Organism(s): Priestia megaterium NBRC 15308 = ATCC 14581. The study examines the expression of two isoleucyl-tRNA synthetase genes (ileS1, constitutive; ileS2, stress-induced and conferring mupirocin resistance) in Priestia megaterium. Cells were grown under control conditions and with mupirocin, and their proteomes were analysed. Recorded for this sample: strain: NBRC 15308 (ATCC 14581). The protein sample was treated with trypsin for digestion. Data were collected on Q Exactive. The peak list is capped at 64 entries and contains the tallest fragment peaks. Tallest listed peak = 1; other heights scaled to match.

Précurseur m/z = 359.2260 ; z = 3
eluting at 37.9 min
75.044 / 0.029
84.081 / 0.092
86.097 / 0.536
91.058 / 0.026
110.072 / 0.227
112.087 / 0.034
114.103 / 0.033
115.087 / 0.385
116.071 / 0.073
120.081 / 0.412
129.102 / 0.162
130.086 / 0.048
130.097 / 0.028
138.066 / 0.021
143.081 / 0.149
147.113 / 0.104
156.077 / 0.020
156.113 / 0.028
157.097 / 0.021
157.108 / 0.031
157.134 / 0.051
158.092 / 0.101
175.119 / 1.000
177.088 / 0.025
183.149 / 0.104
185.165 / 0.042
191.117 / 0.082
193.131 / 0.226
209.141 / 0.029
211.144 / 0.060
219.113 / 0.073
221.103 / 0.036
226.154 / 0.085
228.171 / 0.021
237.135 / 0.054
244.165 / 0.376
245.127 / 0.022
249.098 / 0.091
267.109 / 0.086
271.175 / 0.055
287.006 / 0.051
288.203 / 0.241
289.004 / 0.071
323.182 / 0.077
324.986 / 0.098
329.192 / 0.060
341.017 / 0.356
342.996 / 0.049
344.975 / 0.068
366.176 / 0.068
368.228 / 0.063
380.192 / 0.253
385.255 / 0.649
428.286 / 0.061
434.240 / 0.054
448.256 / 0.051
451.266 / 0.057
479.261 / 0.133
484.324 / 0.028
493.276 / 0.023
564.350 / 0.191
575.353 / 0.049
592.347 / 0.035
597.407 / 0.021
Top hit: LEHVLVPLR
Match confidence: 99%
Precursor error: +1.1 ppm | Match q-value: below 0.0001 | Taxon: Priestia megaterium | Observed mass: 1074.656 Da | Stretches of unproven order: L1-H3
Explained peaks: 86.097: imm. L/I, 110.072: imm. H, 112.087: imm. R-NH3, 157.108: y1-H2O, 158.092: y1-NH3, 175.119: y1, 183.149: internal PL-CO, 193.131: y3(2+), 209.141: internal HV-CO, 211.144: internal PL, 237.135: internal HV, 249.098: internal EH-H2O, 267.109: internal EH, 271.175: y2-NH3, 288.203: y2, 366.176: internal EHV, 368.228: y3-NH3, 380.192: b3, 385.255: y3, 451.266: a4, 479.261: b4, 484.324: y4, 564.350: a5, 592.347: b5, 597.407: y5